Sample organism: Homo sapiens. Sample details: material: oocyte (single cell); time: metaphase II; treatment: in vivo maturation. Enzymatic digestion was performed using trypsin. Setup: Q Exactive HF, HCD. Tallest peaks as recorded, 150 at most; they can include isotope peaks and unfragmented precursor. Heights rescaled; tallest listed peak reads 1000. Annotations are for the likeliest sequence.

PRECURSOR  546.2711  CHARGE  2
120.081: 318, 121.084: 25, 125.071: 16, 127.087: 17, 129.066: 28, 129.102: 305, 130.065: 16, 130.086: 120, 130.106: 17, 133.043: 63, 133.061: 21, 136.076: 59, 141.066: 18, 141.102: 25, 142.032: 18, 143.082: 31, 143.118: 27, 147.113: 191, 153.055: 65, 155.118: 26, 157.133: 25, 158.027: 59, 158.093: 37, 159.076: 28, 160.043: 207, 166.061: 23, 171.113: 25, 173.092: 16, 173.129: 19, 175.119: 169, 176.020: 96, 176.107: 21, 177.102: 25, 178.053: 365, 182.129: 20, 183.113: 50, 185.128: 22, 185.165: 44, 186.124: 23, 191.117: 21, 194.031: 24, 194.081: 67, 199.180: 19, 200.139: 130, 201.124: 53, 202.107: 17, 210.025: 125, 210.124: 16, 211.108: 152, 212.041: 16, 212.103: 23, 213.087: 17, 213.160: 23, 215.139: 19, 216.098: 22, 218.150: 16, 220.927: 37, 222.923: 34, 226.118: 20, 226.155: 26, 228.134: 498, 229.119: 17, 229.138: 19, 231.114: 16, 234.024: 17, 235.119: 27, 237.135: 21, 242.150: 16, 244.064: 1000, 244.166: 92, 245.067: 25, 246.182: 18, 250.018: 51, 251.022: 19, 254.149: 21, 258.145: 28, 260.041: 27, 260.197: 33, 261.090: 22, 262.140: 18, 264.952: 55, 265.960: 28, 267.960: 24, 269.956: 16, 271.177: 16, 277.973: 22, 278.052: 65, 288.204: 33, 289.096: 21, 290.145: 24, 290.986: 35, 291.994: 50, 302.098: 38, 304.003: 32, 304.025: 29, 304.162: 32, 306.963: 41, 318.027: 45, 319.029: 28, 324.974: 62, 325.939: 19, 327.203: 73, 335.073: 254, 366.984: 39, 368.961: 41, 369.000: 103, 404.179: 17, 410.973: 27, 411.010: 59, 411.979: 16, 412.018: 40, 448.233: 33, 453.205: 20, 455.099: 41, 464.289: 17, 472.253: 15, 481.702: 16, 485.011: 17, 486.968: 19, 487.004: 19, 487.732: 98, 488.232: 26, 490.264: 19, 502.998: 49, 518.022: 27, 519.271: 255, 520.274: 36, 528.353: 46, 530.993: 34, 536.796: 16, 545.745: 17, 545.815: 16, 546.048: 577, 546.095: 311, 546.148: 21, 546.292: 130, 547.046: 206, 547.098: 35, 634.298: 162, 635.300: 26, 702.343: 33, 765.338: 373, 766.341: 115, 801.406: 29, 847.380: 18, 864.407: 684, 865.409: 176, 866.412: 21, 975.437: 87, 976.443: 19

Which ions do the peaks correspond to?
{"175.119": "y1 +R", "288.204": "y2 +L", "448.233": "y3 +C(+57.02)", "519.271": "y4 +A", "634.298": "y5 +D", "765.338": "y6 +M", "864.407": "y7 +V", "228.134": "b2 +VQ", "327.203": "b3 +V", "158.093": "y1-NH3", "271.177": "y2-NH3", "847.380": "y7-NH3", "975.437": "y8-NH3", "487.732": "y8-H2O 2+", "210.124": "b2-H2O", "211.108": "b2-NH3", "200.139": "a2", "133.043": "imm(C(cam))", "229.138": "b2 isotope", "488.232": "y8-H2O 2+ isotope", "520.274": "y4 isotope", "635.300": "y5 isotope", "766.341": "y6 isotope", "865.409": "y7 isotope", "866.412": "y7 2nd isotope", "976.443": "y8-NH3 isotope"}

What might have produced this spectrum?
VQVMDAC(+57.02)LR
Match probability: 0.99

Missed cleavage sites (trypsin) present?
Zero missed sites.

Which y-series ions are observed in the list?
y1, y2, y3, y4, y5, y6 and y7.